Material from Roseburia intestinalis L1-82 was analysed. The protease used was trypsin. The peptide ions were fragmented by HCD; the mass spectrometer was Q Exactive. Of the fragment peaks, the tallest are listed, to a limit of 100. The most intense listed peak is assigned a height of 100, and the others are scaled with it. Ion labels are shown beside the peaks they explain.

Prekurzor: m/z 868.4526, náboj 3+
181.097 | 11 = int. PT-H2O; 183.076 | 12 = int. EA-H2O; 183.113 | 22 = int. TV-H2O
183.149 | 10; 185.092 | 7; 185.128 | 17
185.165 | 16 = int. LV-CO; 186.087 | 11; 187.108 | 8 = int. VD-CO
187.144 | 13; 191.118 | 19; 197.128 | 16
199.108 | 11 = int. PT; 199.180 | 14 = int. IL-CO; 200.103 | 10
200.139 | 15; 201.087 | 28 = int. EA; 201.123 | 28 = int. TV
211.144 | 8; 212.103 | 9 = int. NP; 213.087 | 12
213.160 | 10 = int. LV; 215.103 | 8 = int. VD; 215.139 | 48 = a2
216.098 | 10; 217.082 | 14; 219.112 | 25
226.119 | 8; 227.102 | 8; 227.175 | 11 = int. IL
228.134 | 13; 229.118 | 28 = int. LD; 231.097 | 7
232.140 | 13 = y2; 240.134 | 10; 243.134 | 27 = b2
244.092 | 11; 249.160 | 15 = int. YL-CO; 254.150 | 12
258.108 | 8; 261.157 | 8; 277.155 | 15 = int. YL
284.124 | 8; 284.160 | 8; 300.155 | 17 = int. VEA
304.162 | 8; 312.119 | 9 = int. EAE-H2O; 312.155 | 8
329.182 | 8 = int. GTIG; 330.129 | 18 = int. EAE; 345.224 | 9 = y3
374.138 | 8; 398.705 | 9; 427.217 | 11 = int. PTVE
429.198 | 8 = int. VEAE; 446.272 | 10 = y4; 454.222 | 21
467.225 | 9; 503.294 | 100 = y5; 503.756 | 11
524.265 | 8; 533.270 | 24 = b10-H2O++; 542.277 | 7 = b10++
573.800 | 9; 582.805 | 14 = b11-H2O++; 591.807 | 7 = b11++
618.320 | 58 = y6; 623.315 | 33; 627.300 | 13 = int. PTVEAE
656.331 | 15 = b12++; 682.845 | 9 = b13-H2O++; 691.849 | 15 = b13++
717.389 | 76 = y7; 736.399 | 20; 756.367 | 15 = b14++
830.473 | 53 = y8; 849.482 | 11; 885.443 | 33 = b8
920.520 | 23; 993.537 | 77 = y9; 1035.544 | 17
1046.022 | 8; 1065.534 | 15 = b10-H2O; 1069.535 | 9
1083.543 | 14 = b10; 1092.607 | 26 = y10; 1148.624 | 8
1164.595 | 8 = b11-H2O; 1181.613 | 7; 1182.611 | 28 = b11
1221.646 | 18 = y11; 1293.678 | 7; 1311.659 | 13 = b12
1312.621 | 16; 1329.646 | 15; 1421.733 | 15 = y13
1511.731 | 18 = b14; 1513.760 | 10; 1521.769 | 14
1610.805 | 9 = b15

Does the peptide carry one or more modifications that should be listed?
Modifications to report: none.

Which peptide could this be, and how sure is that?
EILDSRGNPTVEAEVYLVDGTIGR, 99%

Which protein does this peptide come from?
Enolase (eno, C7G8A2), residues 33 to 56 (not unique: other genes encoding it, 1).

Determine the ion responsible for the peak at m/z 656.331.
m/z 656.331 is labelled b12++, which refers to the first 12 residues (EILDSRGNPTVE), charge 2+.

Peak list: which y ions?
y2, y3, y4, y5, y6, y7, y8, y9, y10, y11 and y13.

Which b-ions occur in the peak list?
b2, b8, b10, b11, b12, b13, b14 and b15.